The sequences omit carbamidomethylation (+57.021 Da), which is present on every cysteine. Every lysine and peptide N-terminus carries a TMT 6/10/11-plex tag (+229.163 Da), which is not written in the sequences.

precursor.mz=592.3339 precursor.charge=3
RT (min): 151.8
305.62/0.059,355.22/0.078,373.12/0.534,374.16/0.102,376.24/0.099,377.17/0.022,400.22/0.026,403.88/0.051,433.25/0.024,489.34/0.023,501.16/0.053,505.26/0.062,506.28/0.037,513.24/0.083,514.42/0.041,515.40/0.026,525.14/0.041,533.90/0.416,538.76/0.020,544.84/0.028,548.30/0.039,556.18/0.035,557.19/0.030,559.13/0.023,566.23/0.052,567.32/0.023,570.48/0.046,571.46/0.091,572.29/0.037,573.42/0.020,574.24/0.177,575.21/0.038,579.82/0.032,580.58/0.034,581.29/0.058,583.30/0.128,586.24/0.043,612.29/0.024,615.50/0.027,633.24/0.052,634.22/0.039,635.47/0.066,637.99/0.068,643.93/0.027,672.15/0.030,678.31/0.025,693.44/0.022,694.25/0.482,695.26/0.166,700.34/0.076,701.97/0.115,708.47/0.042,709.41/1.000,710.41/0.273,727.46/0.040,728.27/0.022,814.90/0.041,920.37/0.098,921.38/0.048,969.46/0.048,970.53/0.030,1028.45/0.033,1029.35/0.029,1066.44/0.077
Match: AVLPVPPEELQPEQ [85%]; alternatively another sequence or form [15%]
PTMs: only the fixed ones
Intensity explained: 46%
Bond coverage: 8 of 13
Protein match: Epidermal growth factor-like protein 8 (EGFL8, Q99944)
Organism: Homo sapiens
Neutral mass: 1773.980 Da
Marked peaks:
305.62/0.059 none,355.22/0.078 none,373.12/0.534 y3+,374.16/0.102 y3+ M+1,376.24/0.099 none,377.17/0.022 none,400.22/0.026 b2+,403.88/0.051 none,433.25/0.024 none,489.34/0.023 none,501.16/0.053 y4+,505.26/0.062 none,506.28/0.037 none,513.24/0.083 b3+,514.42/0.041 none,515.40/0.026 none,525.14/0.041 none,533.90/0.416 none,538.76/0.020 none,544.84/0.028 none,548.30/0.039 none,556.18/0.035 none,557.19/0.030 none,559.13/0.023 none,566.23/0.052 none,567.32/0.023 none,570.48/0.046 none,571.46/0.091 none,572.29/0.037 none,573.42/0.020 none,574.24/0.177 y10-H2O++,575.21/0.038 none,579.82/0.032 none,580.58/0.034 none,581.29/0.058 b9++,583.30/0.128 none,586.24/0.043 none,612.29/0.024 none,615.50/0.027 none,633.24/0.052 none,634.22/0.039 none,635.47/0.066 none,637.99/0.068 none,643.93/0.027 none,672.15/0.030 none,678.31/0.025 none,693.44/0.022 none,694.25/0.482 none,695.26/0.166 none,700.34/0.076 none,701.97/0.115 b11++,708.47/0.042 none,709.41/1.000 b5+,710.41/0.273 b5+ M+1,727.46/0.040 none,728.27/0.022 none,814.90/0.041 b13++,920.37/0.098 none,921.38/0.048 none,969.46/0.048 y8+,970.53/0.030 y8+ M+1,1028.45/0.033 none,1029.35/0.029 none,1066.44/0.077 y9+

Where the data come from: Derived from Homo sapiens. The protein sample was treated with trypsin for digestion. The peptide ions were fragmented by CID; the mass spectrometer was Orbitrap Fusion. The fragment scans are low resolution (about ±0.5 m/z).